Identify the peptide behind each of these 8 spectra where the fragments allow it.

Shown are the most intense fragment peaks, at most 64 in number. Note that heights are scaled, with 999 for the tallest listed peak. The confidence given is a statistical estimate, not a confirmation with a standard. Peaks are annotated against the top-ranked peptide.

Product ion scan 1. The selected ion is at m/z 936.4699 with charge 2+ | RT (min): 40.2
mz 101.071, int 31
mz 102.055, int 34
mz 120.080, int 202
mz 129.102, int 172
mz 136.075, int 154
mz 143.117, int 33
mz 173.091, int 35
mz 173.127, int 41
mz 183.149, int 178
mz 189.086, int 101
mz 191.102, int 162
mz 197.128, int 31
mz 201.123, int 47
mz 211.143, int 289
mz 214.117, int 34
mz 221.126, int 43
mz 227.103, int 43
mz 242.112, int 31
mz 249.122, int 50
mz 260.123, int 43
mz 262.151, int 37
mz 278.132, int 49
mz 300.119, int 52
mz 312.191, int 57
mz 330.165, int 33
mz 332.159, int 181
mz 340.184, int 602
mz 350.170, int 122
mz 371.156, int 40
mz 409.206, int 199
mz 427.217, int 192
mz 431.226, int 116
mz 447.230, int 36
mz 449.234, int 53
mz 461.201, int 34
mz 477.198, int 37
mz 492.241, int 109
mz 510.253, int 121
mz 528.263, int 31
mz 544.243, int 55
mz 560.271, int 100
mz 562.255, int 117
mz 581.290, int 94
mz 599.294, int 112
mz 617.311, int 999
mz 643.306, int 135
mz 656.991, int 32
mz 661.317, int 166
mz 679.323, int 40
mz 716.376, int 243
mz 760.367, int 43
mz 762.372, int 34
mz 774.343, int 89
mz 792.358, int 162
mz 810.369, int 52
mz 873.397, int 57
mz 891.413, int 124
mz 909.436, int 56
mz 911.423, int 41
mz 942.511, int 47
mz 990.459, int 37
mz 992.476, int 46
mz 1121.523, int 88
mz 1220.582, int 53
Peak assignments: no assignments
Call: none found

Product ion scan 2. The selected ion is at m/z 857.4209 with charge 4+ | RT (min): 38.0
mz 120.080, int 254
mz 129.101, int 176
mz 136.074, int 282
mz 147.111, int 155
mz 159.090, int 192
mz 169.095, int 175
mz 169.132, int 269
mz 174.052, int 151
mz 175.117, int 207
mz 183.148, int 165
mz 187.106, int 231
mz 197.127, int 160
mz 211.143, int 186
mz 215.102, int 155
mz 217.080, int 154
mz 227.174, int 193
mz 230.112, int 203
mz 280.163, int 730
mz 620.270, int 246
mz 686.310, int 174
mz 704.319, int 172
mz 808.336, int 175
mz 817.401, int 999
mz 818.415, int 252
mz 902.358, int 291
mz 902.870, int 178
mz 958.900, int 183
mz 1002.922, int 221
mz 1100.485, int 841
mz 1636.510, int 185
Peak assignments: no assignments
Call: no reliable match

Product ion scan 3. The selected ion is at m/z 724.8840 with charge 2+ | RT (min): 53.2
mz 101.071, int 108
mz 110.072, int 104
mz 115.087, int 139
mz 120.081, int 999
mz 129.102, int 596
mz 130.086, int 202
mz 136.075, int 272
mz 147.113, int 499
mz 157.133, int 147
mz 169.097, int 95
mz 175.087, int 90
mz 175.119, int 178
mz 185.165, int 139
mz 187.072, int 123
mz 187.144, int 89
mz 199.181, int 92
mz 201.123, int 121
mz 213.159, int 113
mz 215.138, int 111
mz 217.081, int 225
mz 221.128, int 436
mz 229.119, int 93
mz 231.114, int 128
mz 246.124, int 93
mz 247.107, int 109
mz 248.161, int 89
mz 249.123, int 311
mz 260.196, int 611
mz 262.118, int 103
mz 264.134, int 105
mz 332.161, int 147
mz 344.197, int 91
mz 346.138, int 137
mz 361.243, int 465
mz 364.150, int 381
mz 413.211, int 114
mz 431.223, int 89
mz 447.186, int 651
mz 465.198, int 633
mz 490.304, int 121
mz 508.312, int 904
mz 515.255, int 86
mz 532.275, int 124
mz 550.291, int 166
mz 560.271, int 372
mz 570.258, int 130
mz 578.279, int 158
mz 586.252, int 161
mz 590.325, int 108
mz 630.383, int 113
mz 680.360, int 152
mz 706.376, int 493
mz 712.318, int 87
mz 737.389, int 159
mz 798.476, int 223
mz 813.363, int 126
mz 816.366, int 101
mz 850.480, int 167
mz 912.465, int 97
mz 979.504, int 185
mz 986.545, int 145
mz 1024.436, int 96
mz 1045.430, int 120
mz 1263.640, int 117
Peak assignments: 147.11: y1, 260.20: y2, 630.38: y6, 798.48: y8, 986.55: y10, 129.10: y1-H2O, 130.09: y1-NH3, 136.08: imm Y
Call: YGLETSPAPSVSIK
Chance of being right: 0.75

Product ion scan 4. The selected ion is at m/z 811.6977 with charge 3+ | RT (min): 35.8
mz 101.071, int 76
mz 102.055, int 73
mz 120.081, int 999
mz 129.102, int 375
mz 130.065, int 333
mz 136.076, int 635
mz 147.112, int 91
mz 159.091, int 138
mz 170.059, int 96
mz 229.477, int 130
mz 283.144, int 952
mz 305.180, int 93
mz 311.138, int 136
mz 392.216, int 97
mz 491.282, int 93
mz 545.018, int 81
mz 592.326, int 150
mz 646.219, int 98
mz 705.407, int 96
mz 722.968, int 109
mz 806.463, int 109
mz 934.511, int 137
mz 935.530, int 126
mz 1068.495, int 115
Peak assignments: no assignments
Call: no peptide assigned

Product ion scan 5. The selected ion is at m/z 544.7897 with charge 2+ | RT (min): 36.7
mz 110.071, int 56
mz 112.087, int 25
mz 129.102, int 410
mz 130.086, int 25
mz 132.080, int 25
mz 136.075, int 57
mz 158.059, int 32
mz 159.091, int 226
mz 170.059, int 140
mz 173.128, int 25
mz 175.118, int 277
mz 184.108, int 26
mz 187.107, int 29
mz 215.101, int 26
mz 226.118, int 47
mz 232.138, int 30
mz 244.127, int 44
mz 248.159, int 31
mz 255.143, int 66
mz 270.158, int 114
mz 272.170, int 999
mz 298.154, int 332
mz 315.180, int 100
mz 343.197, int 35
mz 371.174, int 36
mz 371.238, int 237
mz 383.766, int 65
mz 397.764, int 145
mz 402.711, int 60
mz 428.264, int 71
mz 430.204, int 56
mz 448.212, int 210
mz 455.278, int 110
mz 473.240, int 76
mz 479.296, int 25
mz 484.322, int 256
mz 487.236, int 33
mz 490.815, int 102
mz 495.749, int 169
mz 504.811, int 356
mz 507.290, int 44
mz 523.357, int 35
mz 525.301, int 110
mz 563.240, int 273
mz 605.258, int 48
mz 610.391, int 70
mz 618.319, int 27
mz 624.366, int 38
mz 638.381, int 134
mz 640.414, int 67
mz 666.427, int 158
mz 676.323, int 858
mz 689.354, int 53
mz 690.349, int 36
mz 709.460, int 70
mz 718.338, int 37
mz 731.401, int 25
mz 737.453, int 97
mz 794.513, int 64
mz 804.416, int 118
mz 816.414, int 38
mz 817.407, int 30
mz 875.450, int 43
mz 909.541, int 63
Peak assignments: 175.12: y1, 689.35: y6, 817.41: y7, 371.24: y3-H2O, 428.26: y4-H2O, 173.13: a2, 112.09: imm R-NH3
Call: VTAQENGTLR
Chance of being right: 0.25

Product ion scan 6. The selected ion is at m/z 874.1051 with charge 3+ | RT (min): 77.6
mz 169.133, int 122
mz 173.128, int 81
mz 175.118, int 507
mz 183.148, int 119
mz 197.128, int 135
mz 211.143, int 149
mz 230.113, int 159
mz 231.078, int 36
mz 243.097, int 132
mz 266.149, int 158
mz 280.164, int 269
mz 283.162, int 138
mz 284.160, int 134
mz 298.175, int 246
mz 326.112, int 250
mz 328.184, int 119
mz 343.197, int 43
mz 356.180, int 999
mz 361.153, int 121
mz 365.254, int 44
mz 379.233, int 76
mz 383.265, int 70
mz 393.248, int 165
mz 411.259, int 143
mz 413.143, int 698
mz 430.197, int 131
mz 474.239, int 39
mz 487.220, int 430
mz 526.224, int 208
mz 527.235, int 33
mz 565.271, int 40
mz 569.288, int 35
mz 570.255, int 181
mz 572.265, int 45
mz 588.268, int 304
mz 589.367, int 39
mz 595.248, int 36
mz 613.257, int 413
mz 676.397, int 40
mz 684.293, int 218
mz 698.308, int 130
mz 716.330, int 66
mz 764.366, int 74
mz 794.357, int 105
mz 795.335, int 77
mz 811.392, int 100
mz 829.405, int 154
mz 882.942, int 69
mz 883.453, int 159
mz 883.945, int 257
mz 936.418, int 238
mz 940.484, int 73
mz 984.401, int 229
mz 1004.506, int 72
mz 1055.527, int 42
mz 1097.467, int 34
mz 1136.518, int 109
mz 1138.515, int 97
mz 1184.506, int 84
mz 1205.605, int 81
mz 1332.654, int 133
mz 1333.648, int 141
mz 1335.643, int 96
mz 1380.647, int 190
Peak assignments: no assignments
Call: no reliable match

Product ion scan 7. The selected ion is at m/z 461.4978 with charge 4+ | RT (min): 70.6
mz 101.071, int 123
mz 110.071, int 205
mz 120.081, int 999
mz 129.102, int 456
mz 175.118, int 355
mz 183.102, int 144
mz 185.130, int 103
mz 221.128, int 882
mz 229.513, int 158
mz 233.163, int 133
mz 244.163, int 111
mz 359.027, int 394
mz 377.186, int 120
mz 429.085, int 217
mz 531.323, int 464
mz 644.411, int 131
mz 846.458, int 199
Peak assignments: 175.12: y1, 531.32: y4, 644.41: y5, 846.46: y7, 377.19: b3, 221.13: a2, 101.07: imm Q, 110.07: imm H, 120.08: imm F
Call: TFQTHSPVVDSIEVKR
Chance of being right: 0.90

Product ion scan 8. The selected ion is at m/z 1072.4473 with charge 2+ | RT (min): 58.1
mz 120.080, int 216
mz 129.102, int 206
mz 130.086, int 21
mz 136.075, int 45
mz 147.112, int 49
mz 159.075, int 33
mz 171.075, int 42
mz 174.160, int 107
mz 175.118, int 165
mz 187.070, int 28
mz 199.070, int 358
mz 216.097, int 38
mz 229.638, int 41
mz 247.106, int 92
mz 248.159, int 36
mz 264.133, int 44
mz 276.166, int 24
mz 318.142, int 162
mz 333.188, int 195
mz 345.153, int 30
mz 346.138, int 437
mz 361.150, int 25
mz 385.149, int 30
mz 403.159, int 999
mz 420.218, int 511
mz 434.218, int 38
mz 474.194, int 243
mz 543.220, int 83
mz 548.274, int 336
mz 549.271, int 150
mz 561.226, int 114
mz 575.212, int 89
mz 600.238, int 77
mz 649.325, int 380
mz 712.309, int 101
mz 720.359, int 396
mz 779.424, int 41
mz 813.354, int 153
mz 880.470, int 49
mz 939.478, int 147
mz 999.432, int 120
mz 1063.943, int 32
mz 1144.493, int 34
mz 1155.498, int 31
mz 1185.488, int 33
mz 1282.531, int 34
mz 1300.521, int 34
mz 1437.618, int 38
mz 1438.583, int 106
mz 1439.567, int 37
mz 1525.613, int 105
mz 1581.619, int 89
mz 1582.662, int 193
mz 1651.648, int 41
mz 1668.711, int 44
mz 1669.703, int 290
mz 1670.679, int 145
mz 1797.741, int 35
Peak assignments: no assignments
Call: none found

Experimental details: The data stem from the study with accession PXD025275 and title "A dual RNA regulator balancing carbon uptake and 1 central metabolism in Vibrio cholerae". Organism(s): Vibrio cholerae O1 biovar El Tor str. N16961. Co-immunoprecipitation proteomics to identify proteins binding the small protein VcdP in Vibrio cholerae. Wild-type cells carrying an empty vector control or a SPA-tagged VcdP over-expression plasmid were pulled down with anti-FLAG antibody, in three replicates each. Anti-FLAG co-immunoprecipitation from mid-log LB cultures; SP3 cleanup, reduction, alkylation, trypsin digestion; nanoLC on Acclaim PepMap C18 (50 cm) coupled to Q Exactive Plus; Proteome Discoverer SequestHT search. Conditions of this sample: material: cell lysate immunoprecipitate; genotype: wild type with SPA-tagged vcdP over-expression plasmid; treatment: anti-FLAG pull-down; medium: LB; time: mid-log phase. For digestion, trypsin was used. Measured on Q Exactive Plus (HCD).